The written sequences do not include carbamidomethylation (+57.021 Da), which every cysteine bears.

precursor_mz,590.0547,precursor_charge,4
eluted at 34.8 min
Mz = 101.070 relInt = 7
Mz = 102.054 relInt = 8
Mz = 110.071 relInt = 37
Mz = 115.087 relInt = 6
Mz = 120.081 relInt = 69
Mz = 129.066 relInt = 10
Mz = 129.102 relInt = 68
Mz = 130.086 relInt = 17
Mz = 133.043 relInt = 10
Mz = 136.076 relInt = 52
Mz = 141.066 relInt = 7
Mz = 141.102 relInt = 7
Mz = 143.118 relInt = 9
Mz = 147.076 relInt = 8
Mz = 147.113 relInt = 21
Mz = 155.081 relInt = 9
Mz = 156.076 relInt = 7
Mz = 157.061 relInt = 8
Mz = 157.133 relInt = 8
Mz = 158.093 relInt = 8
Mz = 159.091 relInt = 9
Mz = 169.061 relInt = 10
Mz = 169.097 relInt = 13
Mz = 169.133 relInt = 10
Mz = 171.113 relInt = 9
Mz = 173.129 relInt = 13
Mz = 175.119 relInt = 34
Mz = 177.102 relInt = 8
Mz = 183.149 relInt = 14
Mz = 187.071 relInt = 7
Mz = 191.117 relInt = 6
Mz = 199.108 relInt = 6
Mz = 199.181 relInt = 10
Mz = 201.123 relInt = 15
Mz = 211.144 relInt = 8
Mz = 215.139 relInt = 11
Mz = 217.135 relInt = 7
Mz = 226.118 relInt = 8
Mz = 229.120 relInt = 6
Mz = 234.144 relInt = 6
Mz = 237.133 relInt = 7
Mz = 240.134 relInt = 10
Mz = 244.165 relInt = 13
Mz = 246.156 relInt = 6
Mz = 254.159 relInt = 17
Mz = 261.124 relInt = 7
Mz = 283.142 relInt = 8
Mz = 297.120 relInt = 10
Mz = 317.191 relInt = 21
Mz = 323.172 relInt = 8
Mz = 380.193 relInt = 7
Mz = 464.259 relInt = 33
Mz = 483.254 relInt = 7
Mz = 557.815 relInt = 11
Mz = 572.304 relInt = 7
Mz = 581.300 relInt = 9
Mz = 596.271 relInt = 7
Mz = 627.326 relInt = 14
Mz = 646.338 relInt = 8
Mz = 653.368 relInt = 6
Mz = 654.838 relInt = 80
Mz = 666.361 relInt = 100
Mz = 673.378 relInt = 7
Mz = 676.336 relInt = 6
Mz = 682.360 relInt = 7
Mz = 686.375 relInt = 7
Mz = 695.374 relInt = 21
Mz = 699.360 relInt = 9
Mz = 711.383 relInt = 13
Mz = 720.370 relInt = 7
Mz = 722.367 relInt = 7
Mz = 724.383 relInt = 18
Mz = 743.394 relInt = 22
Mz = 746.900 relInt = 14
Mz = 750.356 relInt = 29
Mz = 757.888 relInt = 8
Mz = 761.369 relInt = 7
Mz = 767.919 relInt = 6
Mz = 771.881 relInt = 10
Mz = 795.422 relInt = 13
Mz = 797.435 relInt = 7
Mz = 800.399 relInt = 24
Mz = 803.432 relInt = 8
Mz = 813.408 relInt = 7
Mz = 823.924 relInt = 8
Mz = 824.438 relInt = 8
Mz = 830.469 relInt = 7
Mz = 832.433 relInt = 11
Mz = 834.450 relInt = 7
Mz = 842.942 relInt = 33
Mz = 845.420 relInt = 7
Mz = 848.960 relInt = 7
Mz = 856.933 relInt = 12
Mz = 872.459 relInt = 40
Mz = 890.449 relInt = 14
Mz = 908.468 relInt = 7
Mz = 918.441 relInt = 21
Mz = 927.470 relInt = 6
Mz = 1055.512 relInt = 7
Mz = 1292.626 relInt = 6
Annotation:
175.119	y(1) +R
246.156	y(2) +A
317.191	y(3) +A
464.259	y(4) +F
627.326	y(5) +Y
797.435	y(7) +GL
1055.512	y(9) +EE
654.838	y(11)++ +PR
711.383	y(12)++ +I
746.900	y(13)++ +A
795.422	y(14)++ +P
823.924	y(15)++ +G
872.459	y(16)++ +P
666.361	y(18)+++ +PR
695.374	y(19)+++ +S
724.383	y(20)+++ +S
743.394	y(21)+++ +G
187.071	b(2) +EG
158.093	y(1)-NH3
908.468	y(8)-H2O
169.061	b(2)-H2O
596.271	b(6)-H2O
750.356	b(8)-H2O
918.441	b(10)-H2O
771.881	b(15)-H2O++
800.399	b(16)-H2O++
856.933	b(17)-H2O++
102.054	a(1)
141.102	int PA-CO
143.118	int GL-CO
155.081	int PG
169.097	int PA
171.113	int GL
183.149	int IP-CO
211.144	int IP
226.118	int GPA
254.159	int PR
323.172	int PGPA
120.081	imm F
136.076	imm Y
Match: EGSSPRPGPAIPREEGLYFAAR
Confidence: secure
Chemical formula: C104H161N31O32; Error: -1.1 ppm; Backbone bonds with an ion: 17 of 21

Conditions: Sample details: run type: standard. Ions fragmented via HCD. Origin: chemical peptide synthesis.